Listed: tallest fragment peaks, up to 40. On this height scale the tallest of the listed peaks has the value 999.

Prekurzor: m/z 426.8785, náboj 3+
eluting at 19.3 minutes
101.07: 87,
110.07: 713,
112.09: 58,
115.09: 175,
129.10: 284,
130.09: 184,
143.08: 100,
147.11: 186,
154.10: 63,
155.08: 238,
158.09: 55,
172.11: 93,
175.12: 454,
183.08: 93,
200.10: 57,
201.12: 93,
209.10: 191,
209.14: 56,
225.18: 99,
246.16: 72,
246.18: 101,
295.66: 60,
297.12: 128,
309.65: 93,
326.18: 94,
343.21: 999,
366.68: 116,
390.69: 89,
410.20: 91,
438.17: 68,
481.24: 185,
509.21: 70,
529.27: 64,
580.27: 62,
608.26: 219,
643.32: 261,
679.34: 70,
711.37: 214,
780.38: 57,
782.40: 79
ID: QADLAHNADPAR 0.99
Chemical formula: C52H83N19O19
Calculated mass: 1277.6113 Da
Precursor error: +1.9 ppm
Cleavages seen: 7 of 11
Source protein: HD domain-containing protein (OGH68_11955, A0ABY6I558)
Residues the ladder does not order: Q1-A2, D3-A5, A8-D9
Peaks accounted for: a_1 (101.07); immonium H (110.07); immonium R-NH3 (112.09); y_1-NH3 (158.09); y_3^2+ (172.11); y_1 (175.12); b_2-NH3 (183.08); b_2 (200.10); AH internal (209.10); y_2 (246.16); b_3-H2O (297.12); b_6-H2O^2+ (309.65); y_3-NH3 (326.18); y_3 (343.21); b_7-H2O^2+ (366.68); y_7^2+ (390.69); b_4-H2O (410.20); HNAD internal (438.17); b_5-H2O (481.24); y_5 (529.27); y_6 (643.32); y_7 (780.38)

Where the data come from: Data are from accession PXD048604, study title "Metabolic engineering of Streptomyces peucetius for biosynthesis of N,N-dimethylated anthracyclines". Sample species: Streptomyces peucetius subsp. caesius. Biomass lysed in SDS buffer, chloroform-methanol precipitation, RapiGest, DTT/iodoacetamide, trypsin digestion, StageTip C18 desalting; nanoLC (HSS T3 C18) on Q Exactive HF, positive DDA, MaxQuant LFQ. The proteins had been digested by trypsin. Which instrument and fragmentation? Q Exactive HF and HCD.